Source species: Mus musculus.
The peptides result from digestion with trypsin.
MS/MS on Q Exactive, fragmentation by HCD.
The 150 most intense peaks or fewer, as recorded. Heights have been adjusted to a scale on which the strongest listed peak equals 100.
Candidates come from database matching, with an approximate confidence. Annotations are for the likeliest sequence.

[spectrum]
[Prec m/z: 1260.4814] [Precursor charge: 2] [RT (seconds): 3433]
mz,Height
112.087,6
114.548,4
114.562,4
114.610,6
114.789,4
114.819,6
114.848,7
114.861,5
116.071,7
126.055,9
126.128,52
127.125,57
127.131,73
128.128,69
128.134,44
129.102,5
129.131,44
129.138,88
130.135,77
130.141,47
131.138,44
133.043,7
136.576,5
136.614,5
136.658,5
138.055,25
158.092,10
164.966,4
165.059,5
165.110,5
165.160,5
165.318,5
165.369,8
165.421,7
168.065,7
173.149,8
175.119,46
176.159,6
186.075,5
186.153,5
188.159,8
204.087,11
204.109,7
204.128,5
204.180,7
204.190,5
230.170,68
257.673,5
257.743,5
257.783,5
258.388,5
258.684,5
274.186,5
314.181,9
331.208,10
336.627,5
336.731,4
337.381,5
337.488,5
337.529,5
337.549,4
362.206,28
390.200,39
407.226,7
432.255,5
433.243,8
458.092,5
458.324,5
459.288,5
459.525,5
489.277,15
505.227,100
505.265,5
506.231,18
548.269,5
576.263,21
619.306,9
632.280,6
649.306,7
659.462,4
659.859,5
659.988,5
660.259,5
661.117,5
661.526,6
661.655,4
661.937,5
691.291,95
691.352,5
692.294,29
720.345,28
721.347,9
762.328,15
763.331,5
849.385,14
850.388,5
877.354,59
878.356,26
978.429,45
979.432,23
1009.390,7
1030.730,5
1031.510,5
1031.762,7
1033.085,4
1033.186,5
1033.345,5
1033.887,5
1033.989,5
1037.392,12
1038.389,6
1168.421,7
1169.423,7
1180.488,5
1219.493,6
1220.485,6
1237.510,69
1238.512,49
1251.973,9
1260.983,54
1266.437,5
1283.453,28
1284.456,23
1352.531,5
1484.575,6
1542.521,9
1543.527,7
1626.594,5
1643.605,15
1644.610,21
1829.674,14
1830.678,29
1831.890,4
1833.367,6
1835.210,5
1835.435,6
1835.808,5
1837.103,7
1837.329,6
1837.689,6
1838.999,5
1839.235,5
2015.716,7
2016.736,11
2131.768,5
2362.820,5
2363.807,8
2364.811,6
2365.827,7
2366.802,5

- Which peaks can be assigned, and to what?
  175.119 = y1 +R; 274.186 = y2 +V; 331.208 = y3 +G; 432.255 = y4 +T; 489.277 = y5 +G; 649.306 = y6 +C(cam); 720.345 = y7 +A; 849.385 = y8 +E; 978.429 = y9 +E; 1180.488 = y11 +SD; 1237.510 = y12 +G; 1352.531 = y13 +D; 1643.605 = y15 +C(cam)M; 1829.674 = y17 +AD; 2015.716 = y19 +AD; 390.200 = b1 +(tmt)-C(cam); 505.227 = b2 +D; 576.263 = b3 +A; 691.291 = b4 +D; 762.328 = b5 +A; 877.354 = b6 +D; 1037.392 = b7 +C(cam); 1168.421 = b8 +M; 1283.453 = b9 +D; 1542.521 = b12 +GSD; 158.092 = y1-NH3; 314.181 = y3-NH3; 632.280 = y6-NH3; 1219.493 = y12-H2O; 362.206 = a1; 548.269 = a3; 1009.390 = a7; 1251.973 = precursor-NH3²⁺; 112.087 = immonium R-NH3; 133.043 = immonium C(cam); 230.170 = tag ion; 126.128 = tag reporter; 127.125 = tag reporter; 127.131 = tag reporter; 128.128 = tag reporter; 128.134 = tag reporter; 129.131 = tag reporter; 129.138 = tag reporter; 130.135 = tag reporter; 130.141 = tag reporter; 131.138 = tag reporter; 506.231 = b2 M+1; 692.294 = b4 M+1; 721.347 = y7 M+1; 763.331 = b5 M+1; 850.388 = y8 M+1; 878.356 = b6 M+1; 979.432 = y9 M+1; 1038.389 = b7 M+1; 1169.423 = b8 M+1; 1238.512 = y12 M+1; 1284.456 = b9 M+1; 1543.527 = b12 M+1; 1644.610 = y15 M+1; 1830.678 = y17 M+1

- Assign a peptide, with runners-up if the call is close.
  (tmt)-C(cam)DADADC(cam)MDGSDEEAC(cam)GTGVR
Conf.: very strong, 99%

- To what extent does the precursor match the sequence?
  Using the theoretical m/z of 1260.4827, one obtains an error of -1.0 ppm.

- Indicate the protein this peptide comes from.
  Prolow-density lipoprotein receptor-related protein 1 (Lrp1, Q91ZX7), residues 3633 to 3653.